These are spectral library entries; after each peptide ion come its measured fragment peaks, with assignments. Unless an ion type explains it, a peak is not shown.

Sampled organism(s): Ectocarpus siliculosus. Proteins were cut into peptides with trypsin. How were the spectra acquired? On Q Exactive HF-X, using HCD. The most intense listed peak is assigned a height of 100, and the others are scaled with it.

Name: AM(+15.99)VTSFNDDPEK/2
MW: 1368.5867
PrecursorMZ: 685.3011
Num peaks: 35
102.056 2 immonium E
120.081 4 immonium F
129.102 14 y1-H2O
130.087 5 y1-NH3
147.113 11 y1
155.082 14 b2-CH4SO
173.129 3 VT-CO internal
183.113 2 VT-H2O internal
199.108 3 PE-CO internal
201.124 6 VT internal
219.080 100 b2
219.114 6 M(+15.99)V-CO internal
227.103 7 PE internal
247.112 4 M(+15.99)V internal
254.151 4 b3-CH4SO
258.147 3 y2-H2O
276.158 3 y2
290.154 2 a3
318.148 17 b3
348.159 3 M(+15.99)VT internal
355.198 7 y3-H2O
373.208 47 y3
401.187 3 b4-H2O
419.196 5 b4
488.234 12 y4
603.256 4 y5
653.302 9 b6
717.302 10 y6
864.370 13 y7
933.400 3 y8-H2O
951.404 27 y8
1052.453 43 y9
1133.516 3 y10-H2O
1134.512 3 y10-H2O iso1
1151.521 35 y10
Certainty: 0.99

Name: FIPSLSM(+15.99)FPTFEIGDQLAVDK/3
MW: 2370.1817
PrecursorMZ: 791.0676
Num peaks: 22
233.165 63 a2
261.159 19 b2
262.139 24 y2
280.165 10 IPS-H2O internal
298.175 9 IPS internal
361.209 19 y3
411.262 16 IPSL internal
414.195 10 IGDQ internal
432.248 27 y4
475.217 11 PTFE internal
532.242 10 PSLSM(+15.99) internal
545.329 10 y5
673.380 10 y6
679.311 30 PSLSM(+15.99)F internal
788.415 26 y7
845.437 100 y8
939.459 9 b8
955.452 10 y17-NH3++
958.521 32 y9
1087.577 16 y10
1234.612 12 y11
1432.709 14 y13
Certainty: 0.99

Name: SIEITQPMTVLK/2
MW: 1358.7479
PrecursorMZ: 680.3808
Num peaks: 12
101.071 9 immonium Q
129.102 15 y1-H2O
147.113 13 y1
173.129 100 a2
201.123 56 b2
330.167 41 b3
460.313 7 y4
688.407 47 y6
799.441 9 y7-NH3
917.513 29 y8
1030.598 11 y9
1159.643 16 y10
Certainty: 0.99